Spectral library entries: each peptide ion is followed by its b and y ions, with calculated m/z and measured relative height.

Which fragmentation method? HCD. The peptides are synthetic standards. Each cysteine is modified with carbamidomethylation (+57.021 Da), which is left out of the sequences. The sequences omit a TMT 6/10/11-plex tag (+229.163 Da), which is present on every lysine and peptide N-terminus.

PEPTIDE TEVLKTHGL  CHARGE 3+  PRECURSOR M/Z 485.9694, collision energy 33
- 132.102 | 2 <y1>;
- 189.123 | 7 <y2>;
- 326.182 | 15 <y3>;
- 331.218 | 1 <b1>;
- 392.748 | 2 <y5^2>;
- 427.230 | 6 <y4>;
- 449.290 | 2 <y6^2>;
- 460.260 | 10 <b2>;
- 498.824 | 2 <y7^2>;
- 515.339 | 65 <b5^2>;
- 559.329 | 13 <b3>;
- 565.863 | 100 <b6^2>;
- 634.392 | 10 <b7^2>;
- 662.903 | 1 <b8^2>;
- 672.413 | 4 <b4>;
- 784.488 | 2 <y5>

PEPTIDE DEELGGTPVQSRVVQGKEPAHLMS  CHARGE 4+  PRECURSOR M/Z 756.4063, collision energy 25
- 237.090 | 6 <y2>;
- 350.174 | 12 <y3>;
- 487.233 | 25 <y4>;
- 603.282 | 12 <b3>;
- 655.323 | 31 <y6>;
- 698.056 | 62 <y17^3>;
- 716.366 | 12 <b4>;
- 731.739 | 12 <y18^3>;
- 747.086 | 19 <b17^3>;
- 750.746 | 19 <y19^3>;
- 769.753 | 12 <y20^3>;
- 773.388 | 6 <b5>;
- 790.101 | 100 <b18^3>;
- 807.448 | 6 <y21^3>;
- 830.409 | 19 <b6>;
- 846.131 | 88 <b20^3>;
- 848.957 | 12 <b14^2>;
- 884.490 | 6 <y14^2>;
- 891.817 | 75 <b21^3>;
- 929.512 | 19 <b22^3>;
- 931.457 | 38 <b7>;
- 948.520 | 6 <y15^2>;
- 1046.580 | 44 <y17^2>;
- 1154.126 | 6 <y20^2>

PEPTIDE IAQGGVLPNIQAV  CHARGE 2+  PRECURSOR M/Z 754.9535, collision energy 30
- 118.086 | 4 <y1>;
- 189.123 | 1 <y2>;
- 317.182 | 6 <y3>;
- 343.254 | 3 <b1>;
- 414.291 | 3 <b2>;
- 430.266 | 1 <y4>;
- 542.350 | 3 <b3>;
- 599.371 | 2 <b4>;
- 641.362 | 11 <y6>;
- 656.393 | 8 <b5>;
- 755.461 | 53 <b6>;
- 868.545 | 100 <b7>;
- 1079.641 | 15 <b9>;
- 1192.725 | 9 <b10>

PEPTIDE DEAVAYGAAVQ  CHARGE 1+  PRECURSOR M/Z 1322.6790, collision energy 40
- 147.076 | 4 <y1>;
- 246.145 | 2 <y2>;
- 345.197 | 40 <b1>;
- 474.240 | 91 <b2>;
- 545.277 | 100 <b3>;
- 644.345 | 52 <b4>;
- 715.382 | 26 <b5>;
- 878.446 | 6 <b6>;
- 935.467 | 9 <b7>;
- 1006.504 | 2 <b8>

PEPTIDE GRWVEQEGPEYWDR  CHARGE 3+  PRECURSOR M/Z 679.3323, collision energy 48
- 175.119 | 100 <y1>;
- 222.150 | 28 <b2^2>;
- 287.192 | 10 <b1>;
- 290.146 | 9 <y2>;
- 315.190 | 5 <b3^2>;
- 364.724 | 5 <b4^2>;
- 429.245 | 19 <b5^2>;
- 443.293 | 12 <b2>;
- 476.225 | 10 <y3>;
- 493.274 | 14 <b6^2>;
- 557.796 | 14 <b7^2>;
- 586.307 | 19 <b8^2>;
- 629.372 | 2 <b3>;
- 634.833 | 5 <b9^2>;
- 639.289 | 15 <y4>;
- 699.354 | 4 <b10^2>;
- 728.440 | 2 <b4>;
- 768.331 | 5 <y5>;
- 857.483 | 7 <b5>;
- 865.384 | 3 <y6>;
- 922.405 | 8 <y7>;
- 985.542 | 2 <b6>;
- 1051.448 | 2 <y8>;
- 1114.584 | 2 <b7>;
- 1171.606 | 2 <b8>;
- 1179.506 | 1 <y9>

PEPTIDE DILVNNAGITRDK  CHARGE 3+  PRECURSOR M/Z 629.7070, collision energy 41
- 345.197 | 100 <b1>;
- 374.729 | 3 <y4^2>;
- 376.276 | 84 <y1>;
- 458.281 | 61 <b2>;
- 459.782 | 3 <y6^2>;
- 491.303 | 29 <y2>;
- 495.301 | 8 <y7^2>;
- 552.322 | 5 <y8^2>;
- 571.365 | 77 <b3>;
- 609.344 | 10 <y9^2>;
- 647.404 | 2 <y3>;
- 658.878 | 11 <y10^2>;
- 670.434 | 41 <b4>;
- 698.909 | 3 <b11^2>;
- 715.420 | 11 <y11^2>;
- 748.451 | 4 <y4>;
- 756.423 | 5 <b12^2>;
- 771.962 | 11 <y12^2>;
- 784.477 | 22 <b5>;
- 898.520 | 6 <b6>;
- 918.557 | 6 <y6>;
- 969.557 | 3 <b7>;
- 989.594 | 5 <y7>;
- 1026.578 | 9 <b8>;
- 1217.680 | 6 <y9>;
- 1316.748 | 3 <y10>

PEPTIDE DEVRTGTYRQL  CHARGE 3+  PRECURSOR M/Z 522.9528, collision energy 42
- 132.102 | 9 <y1>;
- 260.160 | 2 <y2>;
- 345.197 | 46 <b1>;
- 365.208 | 15 <b4^2>;
- 415.732 | 2 <b5^2>;
- 416.262 | 5 <y3>;
- 444.243 | 6 <b6^2>;
- 474.240 | 100 <b2>;
- 494.767 | 30 <b7^2>;
- 497.775 | 2 <y8^2>;
- 547.309 | 31 <y9^2>;
- 573.308 | 21 <b3>;
- 576.298 | 22 <b8^2>;
- 579.325 | 12 <y4>;
- 611.831 | 15 <y10^2>;
- 654.349 | 6 <b9^2>;
- 680.373 | 7 <y5>;
- 718.378 | 2 <b10^2>;
- 737.394 | 22 <y6>;
- 838.442 | 23 <y7>

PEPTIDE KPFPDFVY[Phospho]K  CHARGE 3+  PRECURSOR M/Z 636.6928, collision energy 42
- 294.218 | 35 <b1^2>;
- 342.744 | 13 <b2^2>;
- 359.691 | 7 <y3^2>;
- 376.276 | 31 <y1>;
- 416.278 | 45 <b3^2>;
- 433.225 | 3 <y4^2>;
- 464.805 | 1 <b4^2>;
- 522.318 | 100 <b5^2>;
- 539.265 | 5 <y6^2>;
- 587.428 | 36 <b1>;
- 595.852 | 16 <b6^2>;
- 619.305 | 35 <y2>;
- 645.387 | 7 <b7^2>;
- 684.481 | 2 <b2>;
- 718.374 | 13 <y3>;
- 766.901 | 1 <b8^2>;
- 831.549 | 5 <b3>;
- 865.442 | 19 <y4>;
- 980.469 | 5 <y5>;
- 1043.629 | 5 <b5>;
- 1077.522 | 10 <y6>;
- 1190.697 | 2 <b6>;
- 1321.643 | 4 <y8>